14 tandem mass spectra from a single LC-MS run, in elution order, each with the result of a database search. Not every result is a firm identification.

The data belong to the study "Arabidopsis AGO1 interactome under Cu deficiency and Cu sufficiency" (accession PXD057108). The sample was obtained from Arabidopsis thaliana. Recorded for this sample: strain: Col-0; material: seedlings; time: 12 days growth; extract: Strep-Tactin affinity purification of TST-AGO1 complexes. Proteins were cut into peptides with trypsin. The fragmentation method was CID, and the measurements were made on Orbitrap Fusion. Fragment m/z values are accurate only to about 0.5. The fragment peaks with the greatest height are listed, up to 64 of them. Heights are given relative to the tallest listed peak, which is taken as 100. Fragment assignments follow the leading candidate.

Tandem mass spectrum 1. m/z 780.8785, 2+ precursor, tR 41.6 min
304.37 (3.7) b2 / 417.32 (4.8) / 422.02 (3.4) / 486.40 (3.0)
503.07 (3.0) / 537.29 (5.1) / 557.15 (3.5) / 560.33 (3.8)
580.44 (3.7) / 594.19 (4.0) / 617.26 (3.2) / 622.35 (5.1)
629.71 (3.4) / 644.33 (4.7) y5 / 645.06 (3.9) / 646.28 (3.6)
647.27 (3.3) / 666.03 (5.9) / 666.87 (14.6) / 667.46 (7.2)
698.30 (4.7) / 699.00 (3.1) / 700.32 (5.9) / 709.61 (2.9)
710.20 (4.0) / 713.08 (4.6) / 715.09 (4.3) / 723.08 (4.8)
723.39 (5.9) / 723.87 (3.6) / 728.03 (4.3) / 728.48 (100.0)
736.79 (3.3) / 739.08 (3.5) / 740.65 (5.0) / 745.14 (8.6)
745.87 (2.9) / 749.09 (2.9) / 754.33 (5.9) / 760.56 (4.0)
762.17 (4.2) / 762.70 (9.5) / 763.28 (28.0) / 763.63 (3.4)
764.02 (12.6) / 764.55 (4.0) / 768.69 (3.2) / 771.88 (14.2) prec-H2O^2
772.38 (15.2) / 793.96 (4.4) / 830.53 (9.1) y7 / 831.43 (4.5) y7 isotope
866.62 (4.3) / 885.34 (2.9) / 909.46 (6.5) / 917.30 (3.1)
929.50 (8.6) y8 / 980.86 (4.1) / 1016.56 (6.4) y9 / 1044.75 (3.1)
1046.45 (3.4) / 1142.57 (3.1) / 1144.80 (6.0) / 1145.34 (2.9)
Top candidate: C[Propionamide]ELQSVADLNNQR (tentative)

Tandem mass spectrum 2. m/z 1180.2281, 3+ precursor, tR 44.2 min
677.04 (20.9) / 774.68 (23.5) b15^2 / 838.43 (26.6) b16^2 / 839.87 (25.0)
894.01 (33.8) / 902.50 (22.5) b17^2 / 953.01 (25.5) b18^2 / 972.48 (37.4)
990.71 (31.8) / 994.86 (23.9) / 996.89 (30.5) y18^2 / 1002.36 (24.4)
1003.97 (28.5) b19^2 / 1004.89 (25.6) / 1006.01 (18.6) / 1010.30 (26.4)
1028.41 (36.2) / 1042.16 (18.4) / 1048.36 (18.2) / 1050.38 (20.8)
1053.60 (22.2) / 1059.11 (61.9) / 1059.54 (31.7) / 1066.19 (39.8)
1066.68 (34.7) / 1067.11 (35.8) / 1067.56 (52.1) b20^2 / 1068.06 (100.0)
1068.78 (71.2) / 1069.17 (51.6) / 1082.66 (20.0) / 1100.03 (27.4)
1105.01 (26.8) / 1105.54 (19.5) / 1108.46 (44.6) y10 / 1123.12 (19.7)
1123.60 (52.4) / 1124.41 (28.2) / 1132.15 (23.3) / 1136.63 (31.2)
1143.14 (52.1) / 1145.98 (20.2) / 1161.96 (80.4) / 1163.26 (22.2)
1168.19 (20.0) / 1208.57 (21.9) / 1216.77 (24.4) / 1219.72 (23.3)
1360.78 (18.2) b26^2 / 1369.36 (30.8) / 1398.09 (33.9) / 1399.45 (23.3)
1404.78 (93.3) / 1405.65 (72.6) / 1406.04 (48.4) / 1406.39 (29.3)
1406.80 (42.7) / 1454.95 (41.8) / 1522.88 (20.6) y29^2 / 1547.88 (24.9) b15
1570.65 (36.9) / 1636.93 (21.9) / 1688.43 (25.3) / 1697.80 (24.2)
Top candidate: RPQLPGNASNANEVVQQTTQPEASSDAN[Deamidated]GQDWK (doubtful)

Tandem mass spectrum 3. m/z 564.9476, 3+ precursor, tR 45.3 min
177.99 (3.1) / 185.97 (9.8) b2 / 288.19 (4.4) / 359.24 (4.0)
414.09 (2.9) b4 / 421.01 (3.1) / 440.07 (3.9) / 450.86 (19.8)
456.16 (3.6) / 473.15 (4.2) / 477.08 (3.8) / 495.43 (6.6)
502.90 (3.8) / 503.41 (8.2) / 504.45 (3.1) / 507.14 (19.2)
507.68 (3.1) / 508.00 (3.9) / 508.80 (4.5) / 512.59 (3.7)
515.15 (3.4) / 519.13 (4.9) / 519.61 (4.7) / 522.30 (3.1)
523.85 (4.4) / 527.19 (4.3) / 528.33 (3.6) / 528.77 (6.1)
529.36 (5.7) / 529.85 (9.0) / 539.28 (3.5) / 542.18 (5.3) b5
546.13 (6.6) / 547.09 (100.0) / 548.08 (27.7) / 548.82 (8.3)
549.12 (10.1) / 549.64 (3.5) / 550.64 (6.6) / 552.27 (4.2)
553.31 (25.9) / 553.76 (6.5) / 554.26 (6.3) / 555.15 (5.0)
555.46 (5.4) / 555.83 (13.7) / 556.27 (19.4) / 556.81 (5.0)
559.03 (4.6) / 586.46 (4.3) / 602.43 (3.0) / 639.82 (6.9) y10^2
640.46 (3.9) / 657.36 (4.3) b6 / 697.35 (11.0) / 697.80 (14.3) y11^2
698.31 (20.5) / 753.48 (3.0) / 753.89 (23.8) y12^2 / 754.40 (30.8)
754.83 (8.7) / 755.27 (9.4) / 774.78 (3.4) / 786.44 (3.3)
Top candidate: GQIDQDPSFELMRR at M+1 (fairly confident)
Formula: C71H114N22O24S | Calculated monoisotopic mass: 1690.8097 Da | Explained intensity: 11%

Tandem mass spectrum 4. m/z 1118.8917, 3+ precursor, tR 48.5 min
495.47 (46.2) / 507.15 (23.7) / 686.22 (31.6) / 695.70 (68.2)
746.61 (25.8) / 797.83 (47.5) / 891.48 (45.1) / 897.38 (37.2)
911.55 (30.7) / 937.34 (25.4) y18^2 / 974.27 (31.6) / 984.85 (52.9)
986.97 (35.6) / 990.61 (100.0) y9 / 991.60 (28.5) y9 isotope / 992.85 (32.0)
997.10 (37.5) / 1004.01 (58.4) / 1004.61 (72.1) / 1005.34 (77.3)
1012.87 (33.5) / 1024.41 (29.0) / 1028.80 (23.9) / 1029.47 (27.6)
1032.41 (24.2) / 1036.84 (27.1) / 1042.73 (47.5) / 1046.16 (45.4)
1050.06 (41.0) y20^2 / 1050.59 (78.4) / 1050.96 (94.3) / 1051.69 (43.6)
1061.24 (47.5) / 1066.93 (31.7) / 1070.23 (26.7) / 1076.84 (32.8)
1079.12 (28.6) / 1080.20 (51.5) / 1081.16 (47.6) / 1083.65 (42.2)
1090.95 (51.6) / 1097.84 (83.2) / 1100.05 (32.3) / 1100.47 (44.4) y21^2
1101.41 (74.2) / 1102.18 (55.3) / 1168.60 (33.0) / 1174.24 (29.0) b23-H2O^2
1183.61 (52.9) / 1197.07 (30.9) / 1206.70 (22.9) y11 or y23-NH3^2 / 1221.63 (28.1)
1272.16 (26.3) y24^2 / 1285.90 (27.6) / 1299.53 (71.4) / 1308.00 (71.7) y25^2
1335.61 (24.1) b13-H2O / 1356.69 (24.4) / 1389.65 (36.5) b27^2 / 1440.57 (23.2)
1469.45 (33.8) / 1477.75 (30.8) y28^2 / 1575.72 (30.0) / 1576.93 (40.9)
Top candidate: AESLQLVANQTTPKPGSEIPSSQ[Deamidated]PLDSNSDSR (doubtful) or AESLQLVANQTTPKPGSEIPSSQPLDSNSDSR at M+1 (doubtful) or AESLQLVANQTTPKPGSEIPSSQPLDSN[Deamidated]SDSR (doubtful)

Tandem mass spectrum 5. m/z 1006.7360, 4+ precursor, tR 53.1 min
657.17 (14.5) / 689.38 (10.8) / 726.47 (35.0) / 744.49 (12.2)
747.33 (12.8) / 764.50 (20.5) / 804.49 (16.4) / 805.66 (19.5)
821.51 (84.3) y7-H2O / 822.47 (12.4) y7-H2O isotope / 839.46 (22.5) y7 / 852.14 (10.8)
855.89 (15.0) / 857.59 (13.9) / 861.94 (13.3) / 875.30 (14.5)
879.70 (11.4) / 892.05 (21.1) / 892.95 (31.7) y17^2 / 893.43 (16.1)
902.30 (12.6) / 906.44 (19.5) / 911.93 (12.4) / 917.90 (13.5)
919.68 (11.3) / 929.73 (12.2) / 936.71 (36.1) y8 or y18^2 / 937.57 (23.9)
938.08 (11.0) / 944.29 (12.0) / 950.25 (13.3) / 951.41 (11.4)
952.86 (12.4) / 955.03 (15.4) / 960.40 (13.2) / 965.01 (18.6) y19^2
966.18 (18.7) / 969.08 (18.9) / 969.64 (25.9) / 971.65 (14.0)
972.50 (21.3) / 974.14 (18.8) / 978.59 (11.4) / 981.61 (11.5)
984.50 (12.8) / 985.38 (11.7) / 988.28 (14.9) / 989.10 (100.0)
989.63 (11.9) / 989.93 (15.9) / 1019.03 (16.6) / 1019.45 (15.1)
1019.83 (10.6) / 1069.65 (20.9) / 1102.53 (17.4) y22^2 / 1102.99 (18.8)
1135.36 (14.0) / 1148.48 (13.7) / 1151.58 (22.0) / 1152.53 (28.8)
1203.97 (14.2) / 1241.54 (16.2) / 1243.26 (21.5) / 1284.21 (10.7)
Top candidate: APETQYQHPEIQADLVTSSGSQLSGSDGFGPSYISGR[Deamidated]R (doubtful) or APETQYQHPEIQADLVTSSGSQ[Deamidated]LSGSDGFGPSYISGRR (doubtful)
Too few site-determining ions to place the modification firmly.

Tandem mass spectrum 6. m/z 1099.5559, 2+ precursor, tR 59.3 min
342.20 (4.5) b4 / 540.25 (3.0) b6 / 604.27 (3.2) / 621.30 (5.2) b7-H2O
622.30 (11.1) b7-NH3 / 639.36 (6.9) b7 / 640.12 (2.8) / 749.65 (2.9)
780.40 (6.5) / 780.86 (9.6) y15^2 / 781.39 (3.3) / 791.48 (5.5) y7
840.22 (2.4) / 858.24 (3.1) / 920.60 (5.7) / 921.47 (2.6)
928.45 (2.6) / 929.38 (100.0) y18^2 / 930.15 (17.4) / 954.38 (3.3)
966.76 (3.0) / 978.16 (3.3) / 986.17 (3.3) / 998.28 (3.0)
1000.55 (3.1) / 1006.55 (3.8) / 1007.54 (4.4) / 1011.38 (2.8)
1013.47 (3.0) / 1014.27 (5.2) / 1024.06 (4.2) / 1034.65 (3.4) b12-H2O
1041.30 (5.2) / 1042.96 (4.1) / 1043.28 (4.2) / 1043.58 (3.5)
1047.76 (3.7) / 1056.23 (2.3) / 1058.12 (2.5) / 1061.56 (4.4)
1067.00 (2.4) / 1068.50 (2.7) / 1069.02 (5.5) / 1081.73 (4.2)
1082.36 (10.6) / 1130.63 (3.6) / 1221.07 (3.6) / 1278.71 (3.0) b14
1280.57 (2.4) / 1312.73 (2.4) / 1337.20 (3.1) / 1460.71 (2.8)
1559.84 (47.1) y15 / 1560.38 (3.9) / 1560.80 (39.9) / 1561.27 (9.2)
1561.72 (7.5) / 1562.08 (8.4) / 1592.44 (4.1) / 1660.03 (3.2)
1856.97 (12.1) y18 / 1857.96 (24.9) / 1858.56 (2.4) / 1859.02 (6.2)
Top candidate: NAGVPTVPGSDGLLQ[Deamidated]STEEAVR (tentative)

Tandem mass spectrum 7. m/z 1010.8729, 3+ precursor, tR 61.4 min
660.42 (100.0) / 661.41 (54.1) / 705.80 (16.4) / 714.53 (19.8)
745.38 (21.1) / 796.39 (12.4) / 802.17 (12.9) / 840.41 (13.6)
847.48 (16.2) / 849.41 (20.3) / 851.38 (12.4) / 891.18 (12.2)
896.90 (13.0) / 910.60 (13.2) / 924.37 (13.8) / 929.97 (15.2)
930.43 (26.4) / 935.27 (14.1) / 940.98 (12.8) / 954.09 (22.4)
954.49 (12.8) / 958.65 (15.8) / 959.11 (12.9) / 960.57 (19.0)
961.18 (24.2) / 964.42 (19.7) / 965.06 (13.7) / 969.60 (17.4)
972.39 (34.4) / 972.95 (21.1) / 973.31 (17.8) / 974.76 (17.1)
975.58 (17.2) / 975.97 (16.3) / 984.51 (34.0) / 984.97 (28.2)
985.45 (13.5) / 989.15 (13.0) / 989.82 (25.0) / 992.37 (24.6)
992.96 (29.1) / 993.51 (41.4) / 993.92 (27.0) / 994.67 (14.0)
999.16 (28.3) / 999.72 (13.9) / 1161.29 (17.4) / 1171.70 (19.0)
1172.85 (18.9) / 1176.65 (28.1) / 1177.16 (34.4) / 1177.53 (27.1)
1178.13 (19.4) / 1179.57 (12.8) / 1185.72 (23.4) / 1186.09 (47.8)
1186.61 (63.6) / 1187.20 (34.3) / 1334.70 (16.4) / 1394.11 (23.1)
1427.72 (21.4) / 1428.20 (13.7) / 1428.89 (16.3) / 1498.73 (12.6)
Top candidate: unknown

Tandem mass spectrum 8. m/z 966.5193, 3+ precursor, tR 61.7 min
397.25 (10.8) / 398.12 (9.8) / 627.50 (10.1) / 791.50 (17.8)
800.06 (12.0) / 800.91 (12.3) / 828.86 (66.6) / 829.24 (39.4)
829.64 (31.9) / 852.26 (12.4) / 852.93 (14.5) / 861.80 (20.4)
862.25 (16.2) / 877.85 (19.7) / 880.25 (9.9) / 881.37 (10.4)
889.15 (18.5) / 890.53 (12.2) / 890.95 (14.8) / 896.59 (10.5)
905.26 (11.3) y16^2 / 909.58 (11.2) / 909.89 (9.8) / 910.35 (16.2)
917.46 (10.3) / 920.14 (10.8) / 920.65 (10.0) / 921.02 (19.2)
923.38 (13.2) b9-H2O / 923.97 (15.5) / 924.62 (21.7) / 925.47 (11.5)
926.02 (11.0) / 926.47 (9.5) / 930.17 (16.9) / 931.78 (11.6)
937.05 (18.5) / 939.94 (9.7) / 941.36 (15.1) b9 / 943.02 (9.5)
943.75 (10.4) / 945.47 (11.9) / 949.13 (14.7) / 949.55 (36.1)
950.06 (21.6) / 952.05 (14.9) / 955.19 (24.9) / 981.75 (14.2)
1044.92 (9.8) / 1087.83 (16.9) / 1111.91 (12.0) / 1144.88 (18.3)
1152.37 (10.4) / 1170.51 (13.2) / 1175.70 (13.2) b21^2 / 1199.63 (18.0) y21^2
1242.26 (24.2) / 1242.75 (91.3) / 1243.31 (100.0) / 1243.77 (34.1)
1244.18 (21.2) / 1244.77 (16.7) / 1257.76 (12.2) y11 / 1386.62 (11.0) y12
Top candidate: SGRTPEEALM[Oxidation]ILVPEAYKNHPTLSVK at M+1 (doubtful)

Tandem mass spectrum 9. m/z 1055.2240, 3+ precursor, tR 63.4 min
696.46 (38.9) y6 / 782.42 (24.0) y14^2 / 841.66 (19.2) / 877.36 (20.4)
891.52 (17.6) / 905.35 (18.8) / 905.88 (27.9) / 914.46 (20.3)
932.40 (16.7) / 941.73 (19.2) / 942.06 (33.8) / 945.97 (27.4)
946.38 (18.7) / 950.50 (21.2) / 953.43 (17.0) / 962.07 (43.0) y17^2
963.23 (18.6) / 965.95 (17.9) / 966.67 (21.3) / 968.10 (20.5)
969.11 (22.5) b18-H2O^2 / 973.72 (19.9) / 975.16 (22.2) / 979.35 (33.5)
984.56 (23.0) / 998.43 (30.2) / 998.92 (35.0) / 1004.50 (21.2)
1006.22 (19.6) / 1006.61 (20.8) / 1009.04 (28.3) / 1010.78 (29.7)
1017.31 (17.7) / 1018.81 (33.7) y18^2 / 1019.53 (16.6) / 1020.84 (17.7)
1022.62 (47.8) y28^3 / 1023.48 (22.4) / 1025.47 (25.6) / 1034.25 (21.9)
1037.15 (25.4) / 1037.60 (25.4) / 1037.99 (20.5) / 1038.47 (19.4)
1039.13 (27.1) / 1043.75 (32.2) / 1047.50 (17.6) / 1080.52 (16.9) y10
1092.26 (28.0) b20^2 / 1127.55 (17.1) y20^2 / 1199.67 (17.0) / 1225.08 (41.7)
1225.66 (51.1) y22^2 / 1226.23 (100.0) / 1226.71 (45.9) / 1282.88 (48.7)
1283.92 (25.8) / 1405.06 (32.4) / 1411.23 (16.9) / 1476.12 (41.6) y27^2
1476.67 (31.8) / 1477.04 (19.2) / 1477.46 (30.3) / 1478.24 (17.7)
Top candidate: VLGSEDLPVFALQ[Deamidated]DDRVVEVVGEPTSVHR (doubtful) or VLGSEDLPVFALQDDRVVEVVGEPTSVHR at M+1 (doubtful)
Either deamidation, or the instrument picked a heavier isotope.

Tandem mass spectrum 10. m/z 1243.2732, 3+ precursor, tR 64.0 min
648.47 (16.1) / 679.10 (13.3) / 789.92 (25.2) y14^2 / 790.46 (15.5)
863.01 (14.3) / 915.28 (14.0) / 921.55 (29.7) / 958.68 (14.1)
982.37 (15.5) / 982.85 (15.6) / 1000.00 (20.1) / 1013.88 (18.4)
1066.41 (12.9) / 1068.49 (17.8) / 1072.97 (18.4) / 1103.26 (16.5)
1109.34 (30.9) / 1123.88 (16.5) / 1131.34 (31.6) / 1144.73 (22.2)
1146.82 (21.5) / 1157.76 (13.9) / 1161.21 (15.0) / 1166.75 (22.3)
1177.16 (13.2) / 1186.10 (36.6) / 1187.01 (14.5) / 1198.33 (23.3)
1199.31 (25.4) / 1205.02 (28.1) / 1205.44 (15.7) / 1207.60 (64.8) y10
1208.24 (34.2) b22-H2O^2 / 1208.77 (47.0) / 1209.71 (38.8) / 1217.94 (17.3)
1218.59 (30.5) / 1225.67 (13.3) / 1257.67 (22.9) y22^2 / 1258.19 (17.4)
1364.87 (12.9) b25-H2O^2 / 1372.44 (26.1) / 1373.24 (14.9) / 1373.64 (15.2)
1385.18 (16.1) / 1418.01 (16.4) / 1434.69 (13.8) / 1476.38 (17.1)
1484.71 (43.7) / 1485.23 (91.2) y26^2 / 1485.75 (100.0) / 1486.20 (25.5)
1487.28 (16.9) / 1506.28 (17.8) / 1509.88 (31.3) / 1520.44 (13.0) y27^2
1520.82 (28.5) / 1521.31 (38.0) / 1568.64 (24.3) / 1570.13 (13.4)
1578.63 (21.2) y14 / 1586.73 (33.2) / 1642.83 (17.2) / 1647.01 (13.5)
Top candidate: ELSNEDAPENNPQFTTVYVGNLSPEVTQLDLHR at M+1 (doubtful) or ELSNEDAPENNPQFTTVYVGNLSPEVTQ[Deamidated]LDLHR (doubtful) or ELSNEDAPENNPQ[Deamidated]FTTVYVGNLSPEVTQLDLHR (doubtful) or ELSNEDAPENN[Deamidated]PQFTTVYVGNLSPEVTQLDLHR (doubtful)

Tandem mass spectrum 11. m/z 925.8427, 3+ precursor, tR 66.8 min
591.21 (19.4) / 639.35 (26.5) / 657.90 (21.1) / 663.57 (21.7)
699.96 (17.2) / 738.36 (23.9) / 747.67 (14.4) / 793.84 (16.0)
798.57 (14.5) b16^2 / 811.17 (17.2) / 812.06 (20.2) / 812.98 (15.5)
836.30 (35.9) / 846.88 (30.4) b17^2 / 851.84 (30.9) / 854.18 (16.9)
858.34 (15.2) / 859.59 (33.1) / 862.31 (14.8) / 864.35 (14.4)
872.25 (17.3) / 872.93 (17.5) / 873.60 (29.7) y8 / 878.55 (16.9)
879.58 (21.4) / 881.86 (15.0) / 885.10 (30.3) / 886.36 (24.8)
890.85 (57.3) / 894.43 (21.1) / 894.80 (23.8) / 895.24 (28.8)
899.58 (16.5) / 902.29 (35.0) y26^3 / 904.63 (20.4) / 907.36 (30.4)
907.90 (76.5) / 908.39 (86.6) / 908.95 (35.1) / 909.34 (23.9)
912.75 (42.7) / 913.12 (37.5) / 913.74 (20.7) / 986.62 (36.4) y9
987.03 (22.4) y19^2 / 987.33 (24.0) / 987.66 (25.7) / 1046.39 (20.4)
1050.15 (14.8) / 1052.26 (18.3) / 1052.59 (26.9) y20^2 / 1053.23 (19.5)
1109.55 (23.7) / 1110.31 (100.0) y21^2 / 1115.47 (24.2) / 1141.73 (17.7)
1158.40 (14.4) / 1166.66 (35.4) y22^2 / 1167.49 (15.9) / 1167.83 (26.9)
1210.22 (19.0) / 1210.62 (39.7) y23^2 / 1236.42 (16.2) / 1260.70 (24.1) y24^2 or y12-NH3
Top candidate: AALTSLDMPLQ[Deamidated]GVSLPPPLADKVEPSK (tentative) or AALTSLDMPLQGVSLPPPLADKVEPSK at M+1 (doubtful)
Either deamidation, or the instrument picked a heavier isotope.

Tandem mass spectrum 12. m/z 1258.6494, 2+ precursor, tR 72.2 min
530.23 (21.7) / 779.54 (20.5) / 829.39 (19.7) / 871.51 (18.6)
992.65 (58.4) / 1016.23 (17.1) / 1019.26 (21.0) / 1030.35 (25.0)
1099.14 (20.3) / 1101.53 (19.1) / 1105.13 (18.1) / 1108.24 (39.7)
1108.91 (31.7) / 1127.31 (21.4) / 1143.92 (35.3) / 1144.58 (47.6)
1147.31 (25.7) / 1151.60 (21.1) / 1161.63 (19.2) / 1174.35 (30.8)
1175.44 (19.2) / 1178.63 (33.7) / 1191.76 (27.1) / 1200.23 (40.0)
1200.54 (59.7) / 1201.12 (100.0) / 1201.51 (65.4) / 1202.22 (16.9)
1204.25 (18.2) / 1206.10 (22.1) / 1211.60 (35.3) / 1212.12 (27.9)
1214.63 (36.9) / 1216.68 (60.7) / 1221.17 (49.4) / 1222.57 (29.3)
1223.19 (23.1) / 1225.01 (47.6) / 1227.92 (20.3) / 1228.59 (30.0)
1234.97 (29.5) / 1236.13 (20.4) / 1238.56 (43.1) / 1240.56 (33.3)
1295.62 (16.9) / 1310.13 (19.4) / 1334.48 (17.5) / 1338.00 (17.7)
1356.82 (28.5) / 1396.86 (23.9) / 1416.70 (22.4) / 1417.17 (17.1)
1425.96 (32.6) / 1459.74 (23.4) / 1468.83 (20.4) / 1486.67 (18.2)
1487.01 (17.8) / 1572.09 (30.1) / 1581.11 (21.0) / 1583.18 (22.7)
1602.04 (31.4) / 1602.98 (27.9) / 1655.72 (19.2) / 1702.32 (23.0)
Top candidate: none found

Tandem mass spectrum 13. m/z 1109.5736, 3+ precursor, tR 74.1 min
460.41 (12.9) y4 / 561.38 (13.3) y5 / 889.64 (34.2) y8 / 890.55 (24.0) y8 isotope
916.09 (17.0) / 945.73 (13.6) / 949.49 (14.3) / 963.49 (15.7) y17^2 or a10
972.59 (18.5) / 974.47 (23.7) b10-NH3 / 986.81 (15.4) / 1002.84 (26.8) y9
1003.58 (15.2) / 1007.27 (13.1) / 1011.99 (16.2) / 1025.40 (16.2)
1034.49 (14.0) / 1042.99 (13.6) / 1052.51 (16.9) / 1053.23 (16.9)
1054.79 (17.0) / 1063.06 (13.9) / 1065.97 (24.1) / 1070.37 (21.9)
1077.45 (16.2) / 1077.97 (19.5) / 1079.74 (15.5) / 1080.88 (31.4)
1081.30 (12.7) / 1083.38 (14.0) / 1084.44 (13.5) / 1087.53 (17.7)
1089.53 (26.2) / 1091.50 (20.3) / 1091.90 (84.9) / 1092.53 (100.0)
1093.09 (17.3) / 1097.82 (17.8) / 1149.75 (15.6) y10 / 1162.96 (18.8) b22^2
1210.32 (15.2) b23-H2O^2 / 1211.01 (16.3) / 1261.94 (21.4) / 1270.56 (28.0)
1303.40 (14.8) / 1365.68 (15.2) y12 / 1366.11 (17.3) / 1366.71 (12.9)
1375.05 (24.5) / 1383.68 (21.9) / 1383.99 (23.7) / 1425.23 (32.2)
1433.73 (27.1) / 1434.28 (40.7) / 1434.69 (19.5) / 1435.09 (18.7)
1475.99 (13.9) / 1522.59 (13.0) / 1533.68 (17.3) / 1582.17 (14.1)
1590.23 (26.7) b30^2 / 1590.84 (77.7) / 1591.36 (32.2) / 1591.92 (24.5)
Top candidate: NSLKESSASSPELATEESISEFLTQVTTLVK at M+1 (tentative) or N[Deamidated]SLKESSASSPELATEESISEFLTQVTTLVK (doubtful)
Either deamidation, or the instrument picked a heavier isotope.

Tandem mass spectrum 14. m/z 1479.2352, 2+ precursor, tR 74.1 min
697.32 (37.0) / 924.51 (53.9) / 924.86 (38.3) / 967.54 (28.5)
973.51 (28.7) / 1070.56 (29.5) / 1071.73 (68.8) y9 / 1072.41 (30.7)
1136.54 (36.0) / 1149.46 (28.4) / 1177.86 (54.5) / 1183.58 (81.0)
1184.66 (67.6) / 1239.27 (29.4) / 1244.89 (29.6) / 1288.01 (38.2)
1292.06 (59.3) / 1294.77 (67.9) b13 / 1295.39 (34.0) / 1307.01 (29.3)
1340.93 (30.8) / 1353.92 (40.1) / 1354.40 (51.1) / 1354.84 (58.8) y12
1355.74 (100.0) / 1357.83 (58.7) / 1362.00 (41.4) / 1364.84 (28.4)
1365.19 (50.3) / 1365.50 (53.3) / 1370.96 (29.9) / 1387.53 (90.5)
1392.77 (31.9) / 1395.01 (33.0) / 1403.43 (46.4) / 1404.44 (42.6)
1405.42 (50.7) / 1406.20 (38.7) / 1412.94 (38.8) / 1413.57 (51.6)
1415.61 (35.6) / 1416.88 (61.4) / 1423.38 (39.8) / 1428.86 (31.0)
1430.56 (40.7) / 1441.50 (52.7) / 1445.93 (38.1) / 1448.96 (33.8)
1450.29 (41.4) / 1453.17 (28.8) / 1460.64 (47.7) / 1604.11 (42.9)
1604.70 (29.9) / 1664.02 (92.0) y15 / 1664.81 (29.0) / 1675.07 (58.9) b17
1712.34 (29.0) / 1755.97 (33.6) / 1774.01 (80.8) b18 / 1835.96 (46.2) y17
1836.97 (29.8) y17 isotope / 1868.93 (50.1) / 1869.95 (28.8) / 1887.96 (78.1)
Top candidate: LLSDDGDSVGYGDPLVAVLPSFHDIN[Deamidated]IQ (tentative) or LLSDDGDSVGYGDPLVAVLPSFHDINIQ[Deamidated] (doubtful)
Too few site-determining ions to place the modification firmly.